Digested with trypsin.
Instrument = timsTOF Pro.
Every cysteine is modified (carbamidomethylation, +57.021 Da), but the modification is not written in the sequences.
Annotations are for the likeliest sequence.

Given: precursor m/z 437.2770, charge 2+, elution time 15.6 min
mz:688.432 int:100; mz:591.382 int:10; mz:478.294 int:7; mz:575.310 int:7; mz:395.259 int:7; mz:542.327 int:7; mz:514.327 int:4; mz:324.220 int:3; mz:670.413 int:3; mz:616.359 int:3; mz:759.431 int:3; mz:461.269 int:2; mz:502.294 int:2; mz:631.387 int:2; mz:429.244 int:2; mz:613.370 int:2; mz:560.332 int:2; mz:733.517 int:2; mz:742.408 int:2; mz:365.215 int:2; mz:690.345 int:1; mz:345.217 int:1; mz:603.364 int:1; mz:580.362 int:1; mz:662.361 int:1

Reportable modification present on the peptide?
No modifications to list.

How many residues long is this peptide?
It contains 8 residues.

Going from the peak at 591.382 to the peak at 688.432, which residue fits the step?
The gap amounts to 97.050; the matching residue is proline (P) at residue mass 97.053.

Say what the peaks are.
365.215 is y3 +AFK, 478.294 is y4 +L, 591.382 is y5 +L, 688.432 is y6 +P, 461.269 is y4-17

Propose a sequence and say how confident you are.
GKPLLAFK
Estimated confidence: fairly confident

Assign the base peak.
The peak at m/z 688.432 is y6: the last 6 residues (PLLAFK), charge 1+.

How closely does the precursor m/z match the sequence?
Compared with the calculated m/z (437.2815), the error amounts to -10.2 ppm.